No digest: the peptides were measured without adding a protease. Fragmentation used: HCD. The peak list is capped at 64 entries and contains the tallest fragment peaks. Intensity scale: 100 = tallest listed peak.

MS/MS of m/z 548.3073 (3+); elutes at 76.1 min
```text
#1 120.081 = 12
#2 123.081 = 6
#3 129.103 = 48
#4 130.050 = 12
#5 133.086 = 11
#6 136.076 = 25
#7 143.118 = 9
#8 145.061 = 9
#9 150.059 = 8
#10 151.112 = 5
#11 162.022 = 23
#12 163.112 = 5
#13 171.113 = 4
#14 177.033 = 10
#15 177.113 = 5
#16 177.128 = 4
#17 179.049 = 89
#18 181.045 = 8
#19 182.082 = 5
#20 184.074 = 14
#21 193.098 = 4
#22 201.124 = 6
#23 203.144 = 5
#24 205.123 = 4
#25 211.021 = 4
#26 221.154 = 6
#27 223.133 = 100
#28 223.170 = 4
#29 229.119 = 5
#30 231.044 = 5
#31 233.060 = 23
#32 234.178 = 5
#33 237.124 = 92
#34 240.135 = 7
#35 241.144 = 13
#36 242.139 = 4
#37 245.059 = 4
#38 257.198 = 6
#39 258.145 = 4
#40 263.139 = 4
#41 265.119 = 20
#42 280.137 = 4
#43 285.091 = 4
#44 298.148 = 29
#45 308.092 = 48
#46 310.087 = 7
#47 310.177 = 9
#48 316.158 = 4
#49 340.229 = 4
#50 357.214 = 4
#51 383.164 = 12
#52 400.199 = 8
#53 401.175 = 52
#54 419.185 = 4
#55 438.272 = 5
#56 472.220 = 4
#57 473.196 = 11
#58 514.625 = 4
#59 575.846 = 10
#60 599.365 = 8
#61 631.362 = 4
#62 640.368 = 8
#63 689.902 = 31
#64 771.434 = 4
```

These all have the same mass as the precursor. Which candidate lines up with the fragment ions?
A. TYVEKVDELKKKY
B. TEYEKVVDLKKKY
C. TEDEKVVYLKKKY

Final answer: A, TYVEKVDELKKKY. Looking at matched b and y ions, we get 9 for A, 5 for B and 5 for C.

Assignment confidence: 99%
Fragment assignments: 182.08 (y1+ +Y), 310.18 (y2+ +K), 438.27 (y3+ +K), 340.23 (y5++ +LK), 575.85 (y9++), 640.37 (y10++ +E), 689.90 (y11++ +V), 771.43 (y12++ +Y), 514.63 (y12+++), 265.12 (b2+ +TY), 631.36 (y10-H2O++), 237.12 (a2+), 357.21 (internal-VEK), 136.08 (immonium Y)